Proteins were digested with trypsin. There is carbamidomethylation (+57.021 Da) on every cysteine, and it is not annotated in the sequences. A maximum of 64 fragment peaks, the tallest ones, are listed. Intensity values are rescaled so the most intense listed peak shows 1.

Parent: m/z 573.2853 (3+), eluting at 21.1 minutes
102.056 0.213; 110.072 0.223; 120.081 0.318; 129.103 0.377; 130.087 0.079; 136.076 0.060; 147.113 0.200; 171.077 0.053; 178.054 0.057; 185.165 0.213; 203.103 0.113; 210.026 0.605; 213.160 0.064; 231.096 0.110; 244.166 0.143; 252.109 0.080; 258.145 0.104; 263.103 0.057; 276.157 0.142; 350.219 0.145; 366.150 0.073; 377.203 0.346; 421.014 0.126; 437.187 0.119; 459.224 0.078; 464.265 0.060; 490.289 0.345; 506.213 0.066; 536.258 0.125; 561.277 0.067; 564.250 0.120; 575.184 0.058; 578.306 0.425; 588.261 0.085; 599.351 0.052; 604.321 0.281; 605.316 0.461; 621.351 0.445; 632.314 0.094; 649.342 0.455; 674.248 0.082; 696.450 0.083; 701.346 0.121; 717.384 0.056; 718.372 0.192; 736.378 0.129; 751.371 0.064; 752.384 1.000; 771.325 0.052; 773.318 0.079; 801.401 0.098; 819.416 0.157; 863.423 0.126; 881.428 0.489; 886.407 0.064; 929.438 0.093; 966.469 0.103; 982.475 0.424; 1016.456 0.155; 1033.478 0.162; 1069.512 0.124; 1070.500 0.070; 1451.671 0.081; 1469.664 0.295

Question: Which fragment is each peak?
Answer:
y1 147.11
y2 276.16
y3 377.20
y4 490.29
y5 605.32
y6 752.38
y7 881.43
y8 982.48
y9 1069.51
b2 213.16
b3 350.22
b4 464.27
b5 578.31
b6 649.34
b7 736.38
b9 966.47
y1-H2O 129.10
y1-NH3 130.09
y2-H2O 258.15
y7-H2O 863.42
b5-NH3 561.28
b6-NH3 632.31
b7-H2O 718.37
b8-H2O 819.42
a2 185.17
a6 621.35
int TE-CO 203.10
int TE 231.10
int HN 252.11
int FD 263.10
int HNN 366.15
int HNNA 437.19
Imm-E 102.06
Imm-H 110.07
Imm-F 120.08

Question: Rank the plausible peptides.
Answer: IVHNNASTEFDLTEK [99%]

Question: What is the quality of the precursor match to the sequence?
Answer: The calculated m/z equals 573.2846; accordingly, the error equals +1.3 ppm.